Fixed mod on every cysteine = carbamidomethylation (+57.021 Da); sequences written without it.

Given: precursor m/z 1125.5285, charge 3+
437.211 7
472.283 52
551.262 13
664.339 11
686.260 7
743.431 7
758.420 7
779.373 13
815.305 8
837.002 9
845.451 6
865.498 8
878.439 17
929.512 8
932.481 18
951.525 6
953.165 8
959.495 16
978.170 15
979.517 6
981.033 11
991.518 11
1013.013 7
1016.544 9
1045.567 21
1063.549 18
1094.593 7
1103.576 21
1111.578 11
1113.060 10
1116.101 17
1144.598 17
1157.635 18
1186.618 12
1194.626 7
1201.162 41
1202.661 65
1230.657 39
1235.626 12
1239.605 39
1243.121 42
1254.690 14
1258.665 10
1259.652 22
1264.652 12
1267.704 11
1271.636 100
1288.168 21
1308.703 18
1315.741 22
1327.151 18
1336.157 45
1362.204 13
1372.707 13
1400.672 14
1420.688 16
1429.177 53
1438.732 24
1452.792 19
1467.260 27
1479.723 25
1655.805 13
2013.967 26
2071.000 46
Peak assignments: y23++ 1271.636, y11 1202.661, y26++ 1429.177, y4 472.283, y24++ 1336.157, y22++ 1243.121, y27++ 1479.723, y12 1315.741, y10 1103.576, y13 1452.792, y19++ 1063.549, y24-H2O++ 1327.151, y26-NH3++ 1420.688, y25++ 1400.672, y20++ 1113.060, y9 1016.544, y8 929.512, b8-H2O 815.305, y18++ 1013.013, y7 743.431, b7-H2O 686.260
Candidates, best first:
1) AESETGEEGPM(+31.99)VTESDIQHIVSSWTGIPVEK, 85%
PTMs: dioxidation on M11 | Calculated mass: 3373.5508 Da | Precursor mass error: +3.8 ppm | Matched intensity: 45% | From protein: Chaperone protein ClpC1, chloroplastic (CLPC1, Q9FI56) | Protein positions: 560-590 | Organism: Arabidopsis thaliana | Stretches of unproven order: A1-E4, P10-M11, E14-Q18, T25-I27, P28-K31

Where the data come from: Sample origin: Arabidopsis thaliana. The sample: material: rosette leaf, StrepTactin affinity eluate. Proteins were proteolysed with trypsin. Analysis was carried out on Q Exactive.